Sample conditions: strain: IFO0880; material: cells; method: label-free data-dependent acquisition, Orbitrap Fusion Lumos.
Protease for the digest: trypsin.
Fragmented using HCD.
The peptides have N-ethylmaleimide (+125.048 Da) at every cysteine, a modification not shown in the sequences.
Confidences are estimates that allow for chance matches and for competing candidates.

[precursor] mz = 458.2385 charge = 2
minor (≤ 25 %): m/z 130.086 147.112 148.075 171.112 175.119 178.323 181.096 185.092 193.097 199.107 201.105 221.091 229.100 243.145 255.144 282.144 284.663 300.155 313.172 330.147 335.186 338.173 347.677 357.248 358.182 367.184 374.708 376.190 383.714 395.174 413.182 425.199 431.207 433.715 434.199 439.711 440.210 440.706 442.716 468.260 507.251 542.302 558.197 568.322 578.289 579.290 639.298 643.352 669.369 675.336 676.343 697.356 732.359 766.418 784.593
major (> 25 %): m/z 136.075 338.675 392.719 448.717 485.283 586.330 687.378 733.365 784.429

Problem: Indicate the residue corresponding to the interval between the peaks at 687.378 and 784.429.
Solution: gap=97.051; residue=proline (P); residue mass=97.053

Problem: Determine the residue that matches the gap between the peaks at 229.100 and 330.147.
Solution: For a gap of 101.047, the match is threonine (T), with residue mass 101.048.

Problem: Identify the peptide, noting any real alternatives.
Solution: MPTTPVNR (prob. 99%)

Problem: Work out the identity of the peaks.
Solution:
int. PT-CO 171.112
y1 175.119
int. PT-H2O 181.096
int. PT 199.107
a2 201.105
b2 229.100
y4²⁺ 243.145
int. PTT-H2O 282.144
y5-H2O²⁺ 284.663
int. PTT 300.155
b3 330.147
y6-H2O²⁺ 335.186
y7-H2O²⁺ 383.714
y7²⁺ 392.719
b4-H2O 413.182
y4-NH3 468.260
y4 485.283
y5-H2O 568.322
y5 586.330
y6-H2O 669.369
y6 687.378
y7-H2O 766.418
y7 784.429

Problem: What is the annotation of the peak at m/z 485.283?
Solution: That's y4 at m/z 485.283, in other words the last 4 residues (PVNR), charge 1+.

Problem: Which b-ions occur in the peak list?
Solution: b2 and b3.